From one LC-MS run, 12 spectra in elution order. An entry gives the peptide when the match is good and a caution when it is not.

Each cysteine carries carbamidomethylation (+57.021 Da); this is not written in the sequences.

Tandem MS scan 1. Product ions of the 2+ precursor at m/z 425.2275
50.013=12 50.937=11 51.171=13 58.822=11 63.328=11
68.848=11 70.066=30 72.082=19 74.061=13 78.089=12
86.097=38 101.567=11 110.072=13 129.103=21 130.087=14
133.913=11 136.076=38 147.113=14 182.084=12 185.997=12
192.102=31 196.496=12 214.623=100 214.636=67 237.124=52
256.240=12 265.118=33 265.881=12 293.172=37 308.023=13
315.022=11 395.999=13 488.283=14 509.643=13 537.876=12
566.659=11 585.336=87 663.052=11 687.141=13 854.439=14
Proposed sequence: YTPAELR
Est. probability: 70%
Other contenders: something unlisted (confidence 30%)
Neutral mass: 848.440 Da
Ion assignments: [(70.066, "immonium P"), (74.061, "immonium T"), (86.097, "immonium L/I"), (136.076, "immonium Y"), (237.124, "a2"), (265.118, "b2"), (293.172, "y5^2"), (488.283, "y4"), (585.336, "y5")]

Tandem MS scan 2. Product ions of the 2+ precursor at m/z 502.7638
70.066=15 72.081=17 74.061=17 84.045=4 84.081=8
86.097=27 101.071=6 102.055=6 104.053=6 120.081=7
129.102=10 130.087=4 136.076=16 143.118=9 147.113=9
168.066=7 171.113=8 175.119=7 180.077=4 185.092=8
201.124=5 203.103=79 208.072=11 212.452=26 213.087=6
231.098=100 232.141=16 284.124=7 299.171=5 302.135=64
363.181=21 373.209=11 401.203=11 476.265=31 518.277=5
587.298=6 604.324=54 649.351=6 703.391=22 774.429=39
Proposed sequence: TEAVQIMGR
Est. probability: 99%
Molecular formula: C41H73N13O14S | Protein: hydroxyacylglutathione hydrolase (CNAG_01128, J9VL99) | Neutral mass: 1003.513 Da
Ion assignments: [(72.081, "immonium V"), (74.061, "a1"), (84.045, "immonium E-H2O"), (86.097, "immonium L/I"), (101.071, "immonium Q"), (102.055, "immonium E"), (104.053, "immonium M"), (143.118, "int. AV-CO"), (171.113, "int. AV"), (175.119, "y1"), (203.103, "a2"), (213.087, "b2-H2O"), (231.098, "b2"), (232.141, "y2"), (284.124, "b3-H2O"), (299.171, "int. AVQ"), (302.135, "b3"), (363.181, "y3"), (373.209, "a4"), (401.203, "b4"), (476.265, "y4"), (587.298, "y5-NH3"), (604.324, "y5"), (703.391, "y6"), (774.429, "y7")]

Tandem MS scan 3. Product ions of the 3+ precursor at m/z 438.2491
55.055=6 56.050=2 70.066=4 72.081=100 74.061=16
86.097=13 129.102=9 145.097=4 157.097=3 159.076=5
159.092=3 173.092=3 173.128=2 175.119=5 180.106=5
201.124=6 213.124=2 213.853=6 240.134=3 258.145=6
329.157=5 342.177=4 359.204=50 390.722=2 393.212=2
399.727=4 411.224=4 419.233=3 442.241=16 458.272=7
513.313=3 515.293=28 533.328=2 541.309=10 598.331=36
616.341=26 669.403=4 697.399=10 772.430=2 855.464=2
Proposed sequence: RGDIVGVTGVPSR
Est. probability: 99%
Molecular formula: C55H97N19O18 | Protein: Lysine--tRNA ligase (CNAG_04179, J9VU49) | Neutral mass: 1311.725 Da
Ion assignments: [(70.066, "immonium P"), (72.081, "immonium V"), (74.061, "immonium T"), (86.097, "immonium L/I"), (129.102, "int. VG-CO"), (157.097, "int. VG"), (159.076, "int. TG"), (173.128, "int. VT-CO"), (175.119, "y1"), (180.106, "y3^2"), (201.124, "int. VT"), (240.134, "int. GVT-H2O"), (258.145, "int. GVT"), (329.157, "b3"), (342.177, "y3-NH3"), (359.204, "y3"), (390.722, "b8-H2O^2"), (399.727, "b8^2"), (419.233, "b9-H2O^2"), (442.241, "b4"), (458.272, "y4"), (513.313, "a5"), (515.293, "y5"), (541.309, "b5"), (598.331, "b6"), (616.341, "y6"), (669.403, "a7"), (697.399, "b7"), (772.430, "y8"), (855.464, "b9")]

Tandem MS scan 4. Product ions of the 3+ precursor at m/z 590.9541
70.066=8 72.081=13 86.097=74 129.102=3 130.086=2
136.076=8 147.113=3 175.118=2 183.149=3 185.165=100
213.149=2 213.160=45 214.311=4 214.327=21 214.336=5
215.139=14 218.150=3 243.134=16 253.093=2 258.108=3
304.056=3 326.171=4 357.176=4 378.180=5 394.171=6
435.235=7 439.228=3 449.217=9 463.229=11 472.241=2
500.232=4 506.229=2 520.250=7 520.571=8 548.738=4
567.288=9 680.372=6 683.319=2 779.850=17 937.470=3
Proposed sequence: IVPLDHPDSNYAACAK
Est. probability: 99%
Molecular formula: C77H119N21O25S | Protein: 6-phosphogluconolactonase (CNAG_02133, J9VQJ2) | Neutral mass: 1769.840 Da
Ion assignments: [(70.066, "immonium P"), (72.081, "immonium V"), (86.097, "immonium L/I"), (129.102, "y1-H2O"), (130.086, "y1-NH3"), (136.076, "immonium Y"), (147.113, "y1"), (185.165, "a2"), (213.160, "b2"), (218.150, "y2"), (253.093, "int. DH"), (326.171, "int. PLD"), (378.180, "y3"), (449.217, "y4"), (463.229, "int. PLDH"), (520.250, "y5"), (548.738, "y10^2"), (683.319, "y6"), (779.850, "y14^2")]

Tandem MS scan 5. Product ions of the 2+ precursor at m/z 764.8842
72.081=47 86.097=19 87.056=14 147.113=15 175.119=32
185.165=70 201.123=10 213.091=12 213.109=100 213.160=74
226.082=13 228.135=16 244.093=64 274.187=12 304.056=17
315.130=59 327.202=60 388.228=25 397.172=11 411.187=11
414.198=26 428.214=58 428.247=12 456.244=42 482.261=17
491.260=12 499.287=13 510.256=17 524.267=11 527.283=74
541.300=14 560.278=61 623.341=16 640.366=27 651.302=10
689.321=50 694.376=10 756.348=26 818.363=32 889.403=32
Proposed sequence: VLNEALAEEGDNVR
Est. probability: 99%
Molecular formula: C63H105N19O25 | Protein: Nuclease I (CNAG_00264, J9VDQ8) | Neutral mass: 1527.754 Da
Ion assignments: [(72.081, "immonium V"), (86.097, "immonium L/I"), (87.056, "immonium N"), (175.119, "y1"), (185.165, "a2"), (213.160, "b2"), (226.082, "int. NE-H2O"), (228.135, "int. LN"), (244.093, "int. NE"), (274.187, "y2"), (315.130, "int. NEA"), (327.202, "b3"), (388.228, "y3"), (428.214, "int. LNEA"), (428.247, "a4"), (456.244, "b4"), (499.287, "a5"), (510.256, "b5-NH3"), (527.283, "b5"), (560.278, "y5"), (623.341, "b6-NH3"), (640.366, "b6"), (689.321, "y6"), (694.376, "b7-NH3"), (818.363, "y7"), (889.403, "y8")]

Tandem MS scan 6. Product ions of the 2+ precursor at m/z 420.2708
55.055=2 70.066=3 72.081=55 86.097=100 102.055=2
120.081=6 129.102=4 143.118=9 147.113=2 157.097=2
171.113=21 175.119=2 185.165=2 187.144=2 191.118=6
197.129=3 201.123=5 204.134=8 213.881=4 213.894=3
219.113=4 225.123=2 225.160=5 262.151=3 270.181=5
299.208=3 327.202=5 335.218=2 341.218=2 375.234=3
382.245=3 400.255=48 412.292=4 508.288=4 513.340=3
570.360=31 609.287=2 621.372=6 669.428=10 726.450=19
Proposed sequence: LGVGIPVGK
Est. probability: 99%
Molecular formula: C39H70N10O10 | Protein: Phosphoribosylformylglycinamidine synthase (CNAG_04192, J9VWG3) | Neutral mass: 838.527 Da
Ion assignments: [(70.066, "immonium P"), (72.081, "immonium V"), (86.097, "immonium L/I"), (129.102, "y1-H2O"), (143.118, "a2"), (147.113, "y1"), (157.097, "int. GV"), (171.113, "b2"), (197.129, "int. PV"), (204.134, "y2"), (270.181, "b3"), (299.208, "a4"), (327.202, "b4"), (335.218, "y7^2"), (382.245, "y4-H2O"), (400.255, "y4"), (513.340, "y5"), (570.360, "y6"), (669.428, "y7"), (726.450, "y8")]

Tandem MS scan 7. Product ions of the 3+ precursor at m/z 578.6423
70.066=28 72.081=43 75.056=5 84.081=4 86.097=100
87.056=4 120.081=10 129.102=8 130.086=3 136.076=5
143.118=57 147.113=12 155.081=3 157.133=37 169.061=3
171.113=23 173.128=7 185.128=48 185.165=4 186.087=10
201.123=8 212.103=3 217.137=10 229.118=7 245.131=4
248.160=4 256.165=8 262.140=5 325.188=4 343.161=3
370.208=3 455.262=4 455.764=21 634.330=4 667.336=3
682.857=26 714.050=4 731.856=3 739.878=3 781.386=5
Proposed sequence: LAANPPEEFKEFLTK
Est. probability: 90%
Molecular formula: C81H124N18O24 | Protein: GST N-terminal domain-containing protein (CNAG_00139, J9VG04) | Neutral mass: 1732.905 Da
Ion assignments: [(70.066, "immonium P"), (84.081, "immonium K-NH3"), (86.097, "immonium L/I"), (87.056, "immonium N"), (120.081, "immonium F"), (129.102, "y1-H2O"), (130.086, "y1-NH3"), (147.113, "y1"), (157.133, "a2"), (185.128, "b2"), (186.087, "int. AN"), (212.103, "int. NP"), (248.160, "y2"), (256.165, "b3"), (370.208, "b4"), (634.330, "y10^2"), (682.857, "y11^2"), (739.878, "y12^2")]

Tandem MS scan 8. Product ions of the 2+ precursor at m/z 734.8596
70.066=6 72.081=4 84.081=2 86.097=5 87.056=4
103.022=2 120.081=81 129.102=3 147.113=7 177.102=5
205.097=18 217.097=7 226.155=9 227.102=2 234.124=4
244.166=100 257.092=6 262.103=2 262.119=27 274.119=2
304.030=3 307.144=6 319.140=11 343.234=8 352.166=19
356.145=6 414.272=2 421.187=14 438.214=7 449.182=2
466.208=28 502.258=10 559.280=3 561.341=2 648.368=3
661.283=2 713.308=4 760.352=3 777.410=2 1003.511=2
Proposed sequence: FGFNPEESFAVPK
Est. probability: 99%
Molecular formula: C70H97N15O20 | Protein: Transketolase (CNAG_07445, J9VL23) | Neutral mass: 1467.705 Da
Ion assignments: [(70.066, "immonium P"), (72.081, "immonium V"), (84.081, "immonium K-NH3"), (87.056, "immonium N"), (120.081, "immonium F"), (129.102, "y1-H2O"), (147.113, "y1"), (177.102, "a2"), (205.097, "b2"), (226.155, "y2-H2O"), (227.102, "int. PE"), (234.124, "int. FN-CO"), (244.166, "y2"), (262.119, "int. FN"), (319.140, "int. GFN"), (343.234, "y3"), (352.166, "b3"), (356.145, "int. PEE"), (414.272, "y4"), (438.214, "a4"), (449.182, "b4-NH3"), (466.208, "b4"), (502.258, "y9^2"), (559.280, "y10^2"), (561.341, "y5"), (648.368, "y6"), (661.283, "int. PEESFA"), (777.410, "y7"), (1003.511, "y9")]

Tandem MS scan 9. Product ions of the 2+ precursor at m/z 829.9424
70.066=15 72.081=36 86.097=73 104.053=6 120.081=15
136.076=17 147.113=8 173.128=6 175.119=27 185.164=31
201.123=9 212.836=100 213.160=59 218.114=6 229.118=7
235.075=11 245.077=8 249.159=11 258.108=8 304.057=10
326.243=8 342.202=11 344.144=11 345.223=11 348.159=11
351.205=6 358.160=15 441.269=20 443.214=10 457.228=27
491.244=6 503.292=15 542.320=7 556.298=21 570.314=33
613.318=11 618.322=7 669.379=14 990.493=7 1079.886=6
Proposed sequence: VLLDEVGPFADGTAVR
Est. probability: 99%
Molecular formula: C74H119N19O24 | Protein: Threonine dehydratase (CNAG_07529, J9VIL5) | Neutral mass: 1657.870 Da
Ion assignments: [(70.066, "immonium P"), (72.081, "immonium V"), (86.097, "immonium L/I"), (120.081, "immonium F"), (175.119, "y1"), (185.164, "a2"), (201.123, "int. LD-CO"), (213.160, "b2"), (229.118, "int. LD"), (245.077, "int. DE"), (326.243, "b3"), (342.202, "int. LLD"), (344.144, "int. DEV"), (345.223, "y3"), (358.160, "int. LDE"), (441.269, "b4"), (457.228, "int. LDEV"), (503.292, "y5"), (542.320, "a5"), (570.314, "b5"), (618.322, "y6"), (669.379, "b6"), (990.493, "y10")]

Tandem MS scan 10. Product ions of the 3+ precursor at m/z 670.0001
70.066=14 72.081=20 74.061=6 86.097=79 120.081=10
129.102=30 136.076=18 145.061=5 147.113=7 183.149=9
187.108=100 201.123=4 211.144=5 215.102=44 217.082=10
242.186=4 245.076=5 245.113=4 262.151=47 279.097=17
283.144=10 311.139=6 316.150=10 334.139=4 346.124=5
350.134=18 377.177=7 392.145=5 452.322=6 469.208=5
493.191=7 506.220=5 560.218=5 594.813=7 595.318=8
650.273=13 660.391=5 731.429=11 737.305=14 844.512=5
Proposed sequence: DVTDEFIKPIISGSEDSR
Est. probability: 99%
Molecular formula: C86H138N22O33 | Protein: 2,3-bisphosphoglycerate-independent phosphoglycerate mutase (CNAG_06900, J9VL33) | Neutral mass: 2006.978 Da
Ion assignments: [(70.066, "immonium P"), (72.081, "immonium V"), (74.061, "immonium T"), (86.097, "immonium L/I"), (120.081, "immonium F"), (145.061, "int. SG"), (183.149, "int. PI-CO"), (187.108, "a2"), (201.123, "int. VT"), (211.144, "int. PI"), (215.102, "b2"), (217.082, "int. TD"), (242.186, "int. IK"), (245.076, "int. DE"), (262.151, "y2"), (316.150, "b3"), (346.124, "int. TDE"), (377.177, "y3"), (392.145, "int. DEF"), (452.322, "int. IKPI"), (493.191, "int. TDEF"), (506.220, "y4"), (560.218, "b5"), (594.813, "y11^2"), (595.318, "y11^2 iso1"), (650.273, "y6"), (737.305, "y7")]

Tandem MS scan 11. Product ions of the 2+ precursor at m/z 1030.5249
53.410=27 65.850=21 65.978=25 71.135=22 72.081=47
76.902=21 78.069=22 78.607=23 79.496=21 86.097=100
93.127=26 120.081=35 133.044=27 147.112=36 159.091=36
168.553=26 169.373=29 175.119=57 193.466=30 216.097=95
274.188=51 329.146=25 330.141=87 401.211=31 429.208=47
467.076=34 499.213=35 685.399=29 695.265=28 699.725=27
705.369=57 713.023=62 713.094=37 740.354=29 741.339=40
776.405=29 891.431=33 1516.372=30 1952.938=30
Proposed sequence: TNNVDTLVQLADAGM(+15.99)NIVR
Est. probability: 90%
Molecular formula: C85H146N26O31S | Protein: Pyruvate kinase (CNAG_01820, J9VX99) | Neutral mass: 2059.035 Da
Ion assignments: [(72.081, "immonium V"), (86.097, "immonium L/I"), (175.119, "y1"), (216.097, "b2"), (274.188, "y2"), (329.146, "int. NVD"), (330.141, "b3"), (401.211, "a4"), (429.208, "b4"), (705.369, "y6"), (740.354, "b7-H2O"), (741.339, "b7-NH3"), (776.405, "y7"), (891.431, "y8")]

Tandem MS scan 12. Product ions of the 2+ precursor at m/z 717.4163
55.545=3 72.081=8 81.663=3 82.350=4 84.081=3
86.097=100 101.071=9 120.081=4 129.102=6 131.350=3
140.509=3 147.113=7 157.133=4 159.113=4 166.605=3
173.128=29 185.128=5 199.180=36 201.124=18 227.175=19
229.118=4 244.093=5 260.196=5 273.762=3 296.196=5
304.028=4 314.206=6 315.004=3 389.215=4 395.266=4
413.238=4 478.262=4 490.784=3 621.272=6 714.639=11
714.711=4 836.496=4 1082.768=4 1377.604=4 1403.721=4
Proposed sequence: IISVEGLAEYVLK
Est. probability: 90%
Molecular formula: C67H112N14O20 | Protein: 3,4-dihydroxy-2-butanone 4-phosphate synthase (CNAG_02506, J9VPH4) | Neutral mass: 1432.818 Da
Ion assignments: [(72.081, "immonium V"), (84.081, "immonium K-NH3"), (86.097, "immonium L/I"), (129.102, "y1-H2O"), (147.113, "y1"), (157.133, "int. LA-CO"), (173.128, "int. IS-CO"), (185.128, "int. LA"), (199.180, "a2"), (201.124, "int. IS"), (227.175, "b2"), (229.118, "int. VE"), (260.196, "y2"), (296.196, "b3-H2O"), (314.206, "b3"), (395.266, "b4-H2O")]

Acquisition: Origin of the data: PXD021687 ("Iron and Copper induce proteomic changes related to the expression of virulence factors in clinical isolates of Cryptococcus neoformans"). The sample under study is from Cryptococcus neoformans VNI. Protein cleavage by trypsin. MS/MS acquired on Q Exactive HF.